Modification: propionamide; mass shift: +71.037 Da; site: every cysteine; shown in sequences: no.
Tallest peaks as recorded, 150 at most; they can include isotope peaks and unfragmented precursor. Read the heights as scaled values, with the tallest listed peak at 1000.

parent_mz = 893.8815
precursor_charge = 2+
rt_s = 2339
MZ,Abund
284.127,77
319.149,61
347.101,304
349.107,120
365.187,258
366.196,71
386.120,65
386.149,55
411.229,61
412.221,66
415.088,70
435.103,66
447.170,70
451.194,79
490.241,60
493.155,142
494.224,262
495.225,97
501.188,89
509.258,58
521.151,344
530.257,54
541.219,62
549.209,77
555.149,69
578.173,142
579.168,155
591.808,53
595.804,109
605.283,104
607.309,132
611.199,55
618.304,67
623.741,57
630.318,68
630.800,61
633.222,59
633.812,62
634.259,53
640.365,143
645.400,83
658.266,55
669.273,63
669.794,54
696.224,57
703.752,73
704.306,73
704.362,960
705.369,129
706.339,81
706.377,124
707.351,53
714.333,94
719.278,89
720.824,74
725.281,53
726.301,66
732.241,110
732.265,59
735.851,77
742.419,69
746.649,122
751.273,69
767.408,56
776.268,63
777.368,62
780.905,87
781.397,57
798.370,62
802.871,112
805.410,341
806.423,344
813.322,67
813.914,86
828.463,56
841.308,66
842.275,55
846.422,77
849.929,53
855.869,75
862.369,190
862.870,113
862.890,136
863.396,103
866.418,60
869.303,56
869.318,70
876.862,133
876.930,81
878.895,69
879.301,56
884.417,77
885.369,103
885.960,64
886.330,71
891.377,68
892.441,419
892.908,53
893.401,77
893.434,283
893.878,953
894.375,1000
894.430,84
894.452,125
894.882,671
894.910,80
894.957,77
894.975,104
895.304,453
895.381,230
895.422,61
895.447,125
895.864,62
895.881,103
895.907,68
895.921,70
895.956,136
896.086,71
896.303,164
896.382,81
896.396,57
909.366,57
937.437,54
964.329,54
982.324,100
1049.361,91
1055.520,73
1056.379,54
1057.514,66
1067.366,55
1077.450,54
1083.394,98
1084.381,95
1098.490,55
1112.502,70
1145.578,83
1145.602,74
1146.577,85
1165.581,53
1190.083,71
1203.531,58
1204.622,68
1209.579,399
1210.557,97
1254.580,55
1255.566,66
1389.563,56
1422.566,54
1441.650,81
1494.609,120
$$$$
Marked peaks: 365.187: y3, 494.224: y4, 607.309: y5, 704.362: y6, 805.410: y7, 1055.520: y9, 1209.579: y11, 605.283: y11^2, 633.812: y12^2, 720.824: y13^2, 347.101: b3, 521.151: b4, 578.173: b5, 732.241: b7, 982.324: b9, 1083.394: b10, 1422.566: b13, 640.365: y6-CH4SO, 1145.578: y11-CH4SO, 964.329: b9-H2O, 493.155: a4, 885.369: prec-NH3^2, 893.878: prec^2, 386.149: int. CGPG, 495.225: y4+i, 705.369: y6+i, 894.375: prec^2+i, 894.882: prec^2+2i, 1146.577: y11-CH4SO+i
Proposed peptide: CGN[Deamidated]CGPGYSTPLEAM[Oxidation]K - 0.98
PTMs: deamidation on N3 and oxidation on M15; Elemental formula: C73H115N19O27S3; Error: +6.3 ppm; Intensity explained: 41%; Cleavages seen: 9 of 15; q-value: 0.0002; Protein match: Methanethiol oxidase (SELENBP1, Q13228); Observed mass: 1785.748 Da

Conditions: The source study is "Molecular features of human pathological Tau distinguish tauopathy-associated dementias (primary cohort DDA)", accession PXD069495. Sample species: Homo sapiens. Recorded for this sample: material: cerebral cortex; clinical group: Alzheimer disease; extract: sarkosyl-insoluble fraction. Proteolysis was carried out with trypsin. The spectra were recorded on timsTOF Pro.